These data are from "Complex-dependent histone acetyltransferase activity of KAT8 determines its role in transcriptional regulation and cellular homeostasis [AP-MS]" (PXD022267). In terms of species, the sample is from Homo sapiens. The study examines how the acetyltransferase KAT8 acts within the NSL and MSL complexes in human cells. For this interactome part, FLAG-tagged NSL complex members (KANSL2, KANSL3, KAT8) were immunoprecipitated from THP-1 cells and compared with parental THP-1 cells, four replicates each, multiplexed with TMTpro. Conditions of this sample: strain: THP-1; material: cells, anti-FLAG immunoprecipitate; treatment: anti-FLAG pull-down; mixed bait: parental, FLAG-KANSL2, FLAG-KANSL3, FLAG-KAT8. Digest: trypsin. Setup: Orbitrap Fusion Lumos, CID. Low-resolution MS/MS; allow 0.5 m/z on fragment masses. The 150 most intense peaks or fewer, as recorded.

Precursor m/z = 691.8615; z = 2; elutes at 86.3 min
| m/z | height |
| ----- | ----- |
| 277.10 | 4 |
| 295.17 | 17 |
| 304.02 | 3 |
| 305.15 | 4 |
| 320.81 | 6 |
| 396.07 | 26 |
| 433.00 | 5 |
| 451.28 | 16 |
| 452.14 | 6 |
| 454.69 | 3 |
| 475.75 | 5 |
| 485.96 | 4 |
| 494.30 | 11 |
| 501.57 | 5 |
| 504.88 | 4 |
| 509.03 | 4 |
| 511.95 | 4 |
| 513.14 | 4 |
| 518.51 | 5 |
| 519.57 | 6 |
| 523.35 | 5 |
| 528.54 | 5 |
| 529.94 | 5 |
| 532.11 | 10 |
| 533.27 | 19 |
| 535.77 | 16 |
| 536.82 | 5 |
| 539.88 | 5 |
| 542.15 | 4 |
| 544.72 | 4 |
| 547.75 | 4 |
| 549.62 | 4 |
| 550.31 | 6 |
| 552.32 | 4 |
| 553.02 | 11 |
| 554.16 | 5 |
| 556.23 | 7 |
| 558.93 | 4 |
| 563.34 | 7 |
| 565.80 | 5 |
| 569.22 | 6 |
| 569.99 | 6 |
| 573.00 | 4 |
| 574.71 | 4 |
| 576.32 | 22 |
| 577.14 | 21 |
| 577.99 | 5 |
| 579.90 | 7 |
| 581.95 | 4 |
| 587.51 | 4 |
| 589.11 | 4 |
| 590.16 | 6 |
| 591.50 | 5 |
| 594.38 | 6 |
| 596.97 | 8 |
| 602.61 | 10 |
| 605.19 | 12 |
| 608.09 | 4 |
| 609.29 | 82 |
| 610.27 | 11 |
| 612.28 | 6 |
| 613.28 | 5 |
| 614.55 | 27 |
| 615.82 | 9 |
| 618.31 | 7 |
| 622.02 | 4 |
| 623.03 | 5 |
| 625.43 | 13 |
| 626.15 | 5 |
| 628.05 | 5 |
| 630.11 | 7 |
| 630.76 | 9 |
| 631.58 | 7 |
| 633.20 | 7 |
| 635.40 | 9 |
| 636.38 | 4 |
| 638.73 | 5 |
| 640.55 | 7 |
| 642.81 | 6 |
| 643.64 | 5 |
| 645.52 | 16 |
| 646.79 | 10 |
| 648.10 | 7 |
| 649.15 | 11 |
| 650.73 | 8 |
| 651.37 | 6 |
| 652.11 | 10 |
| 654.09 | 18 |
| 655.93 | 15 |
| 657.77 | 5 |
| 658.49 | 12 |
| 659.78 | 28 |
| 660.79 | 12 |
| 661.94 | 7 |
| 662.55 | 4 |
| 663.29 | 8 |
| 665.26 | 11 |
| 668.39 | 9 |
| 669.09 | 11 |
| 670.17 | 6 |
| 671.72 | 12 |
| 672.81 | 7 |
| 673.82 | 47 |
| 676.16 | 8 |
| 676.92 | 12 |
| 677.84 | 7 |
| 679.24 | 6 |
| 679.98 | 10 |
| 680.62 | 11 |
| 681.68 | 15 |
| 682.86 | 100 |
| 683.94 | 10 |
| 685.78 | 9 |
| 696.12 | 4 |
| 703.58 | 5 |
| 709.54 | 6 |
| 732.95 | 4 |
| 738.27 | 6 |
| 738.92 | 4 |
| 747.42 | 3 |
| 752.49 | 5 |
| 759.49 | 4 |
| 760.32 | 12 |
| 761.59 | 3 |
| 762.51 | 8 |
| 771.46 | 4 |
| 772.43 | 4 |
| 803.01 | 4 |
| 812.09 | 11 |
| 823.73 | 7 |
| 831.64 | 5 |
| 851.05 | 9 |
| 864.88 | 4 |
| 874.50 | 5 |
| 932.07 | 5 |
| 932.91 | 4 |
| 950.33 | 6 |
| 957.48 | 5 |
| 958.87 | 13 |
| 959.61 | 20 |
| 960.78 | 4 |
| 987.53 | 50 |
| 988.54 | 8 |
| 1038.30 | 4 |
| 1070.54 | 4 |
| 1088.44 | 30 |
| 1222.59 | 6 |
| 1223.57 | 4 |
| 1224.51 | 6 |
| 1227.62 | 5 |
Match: [+304.2071]-QVLDNLTM[+15.9949]E
Est. probability: 98%
Calculated monoisotopic mass: 1381.7084 Da; Mass error: +0.1 ppm; Intensity explained: 21%; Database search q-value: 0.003; Species: Homo sapiens; Observed mass: 1381.708 Da; Peptide ends: one end was not made by the enzyme; Residues the ladder does not order: M8-E9
Fragment ions:
295.17,y2
396.07,y3
532.11,b2
605.19,y5-H2O
645.52,b3
682.86,p-H2O²⁺
738.27,y6
760.32,b4
874.50,b5
950.33,y8
987.53,b6
988.54,b6+i
1070.54,b7-H2O
1088.44,b7